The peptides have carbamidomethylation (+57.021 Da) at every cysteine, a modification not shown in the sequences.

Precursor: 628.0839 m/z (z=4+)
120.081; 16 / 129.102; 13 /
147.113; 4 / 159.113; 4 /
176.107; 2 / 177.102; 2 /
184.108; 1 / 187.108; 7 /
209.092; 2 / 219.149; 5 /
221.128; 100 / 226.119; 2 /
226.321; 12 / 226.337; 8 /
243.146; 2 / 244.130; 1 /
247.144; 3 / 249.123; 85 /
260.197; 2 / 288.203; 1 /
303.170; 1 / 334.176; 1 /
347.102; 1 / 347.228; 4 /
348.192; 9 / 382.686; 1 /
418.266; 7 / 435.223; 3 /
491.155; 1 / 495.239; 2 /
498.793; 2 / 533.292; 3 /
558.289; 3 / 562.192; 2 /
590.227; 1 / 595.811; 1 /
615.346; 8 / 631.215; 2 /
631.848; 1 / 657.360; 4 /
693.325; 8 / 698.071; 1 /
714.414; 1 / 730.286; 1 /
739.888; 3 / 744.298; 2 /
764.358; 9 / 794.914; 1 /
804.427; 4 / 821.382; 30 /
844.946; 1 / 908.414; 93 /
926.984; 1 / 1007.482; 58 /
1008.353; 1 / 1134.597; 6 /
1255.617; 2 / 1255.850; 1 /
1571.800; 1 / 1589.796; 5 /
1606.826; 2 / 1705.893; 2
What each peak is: 147.11 [y1], 615.35 [y6], 1134.60 [y10], 631.85 [y11 2+], 739.89 [y13 2+], 1606.83 [y14], 1705.89 [y15], 926.98 [y16 2+], 243.15 [b2], 558.29 [b5], 657.36 [b6], 804.43 [b7], 129.10 [y1-H2O], 1589.80 [y14-NH3], 794.91 [y14-H2O 2+], 226.12 [b2-NH3], 120.08 [immonium F]
Match: NKESVVFVQTDKPMYKPGQSVK [high]
PTMs: none
Chemical formula: C112H181N29O34S
Theoretical neutral mass: 2508.3046 Da
Mass error: +0.7 ppm
Order not shown by the fragments: N1-K2, E3-V5, T10-D11, P13-K16, P17-V21
Likely also present: TFVSGACDASIK/2 at m/z 628.30, with 249.12 [b2], 260.20 [y2], 347.23 [y3], 348.19 [b3], 418.27 [y4], 435.22 [b4], 533.29 [y5], 693.33 [y6], 764.36 [y7], 821.38 [y8], 908.41 [y9], 1007.48 [y10]

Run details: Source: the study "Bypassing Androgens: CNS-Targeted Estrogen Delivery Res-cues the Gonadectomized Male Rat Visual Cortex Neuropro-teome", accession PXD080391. Origin (species): Rattus norvegicus. Conditions of this sample: strain: Brown Norway; material: visual cortex. The proteins had been digested by trypsin. The instrument in this experiment was Orbitrap Exploris 480.